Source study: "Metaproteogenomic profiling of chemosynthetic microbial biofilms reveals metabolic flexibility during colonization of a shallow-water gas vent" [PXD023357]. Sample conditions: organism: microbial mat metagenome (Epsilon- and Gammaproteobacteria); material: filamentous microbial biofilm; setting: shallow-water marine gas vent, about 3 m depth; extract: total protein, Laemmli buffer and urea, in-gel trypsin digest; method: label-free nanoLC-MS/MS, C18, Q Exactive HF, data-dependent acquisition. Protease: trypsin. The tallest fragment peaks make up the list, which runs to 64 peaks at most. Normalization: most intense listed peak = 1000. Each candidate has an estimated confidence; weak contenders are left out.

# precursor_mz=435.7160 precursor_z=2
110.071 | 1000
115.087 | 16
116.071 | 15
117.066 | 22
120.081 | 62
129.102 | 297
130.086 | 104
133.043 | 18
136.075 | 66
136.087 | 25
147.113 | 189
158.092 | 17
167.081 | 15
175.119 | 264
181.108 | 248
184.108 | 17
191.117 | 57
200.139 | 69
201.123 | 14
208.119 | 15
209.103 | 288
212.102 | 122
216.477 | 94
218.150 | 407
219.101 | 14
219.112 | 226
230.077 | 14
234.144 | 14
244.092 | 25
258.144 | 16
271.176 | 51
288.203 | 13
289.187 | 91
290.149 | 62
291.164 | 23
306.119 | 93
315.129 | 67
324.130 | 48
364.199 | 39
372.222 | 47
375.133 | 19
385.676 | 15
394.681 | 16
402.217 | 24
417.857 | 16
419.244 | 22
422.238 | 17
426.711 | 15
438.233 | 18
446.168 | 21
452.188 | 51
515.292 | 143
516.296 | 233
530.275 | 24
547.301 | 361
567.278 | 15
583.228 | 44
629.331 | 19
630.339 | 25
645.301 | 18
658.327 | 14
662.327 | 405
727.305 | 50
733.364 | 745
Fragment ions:
y1	175.119
y2	288.203
y3	419.244
y4	547.301
y5	662.327
y6	733.364
b2	209.103
b3	324.130
b4	452.188
b5	583.228
y1-NH3	158.092
y2-NH3	271.176
y3-NH3	402.217
y4-NH3	530.275
y5-NH3	645.301
b3-H2O	306.119
a2	181.108
prec-H2O(2+)	426.711
internal-DQ	244.092
internal-ADQ	315.129
internal-DQM	375.133
internal-ADQM	446.168
immonium H	110.071
Match: HADQMIR
Posterior probability: 0.50
Could also be: HADQMLR (0.50)
I/L variants: identical fragment masses.
Neutral mass: 869.417 Da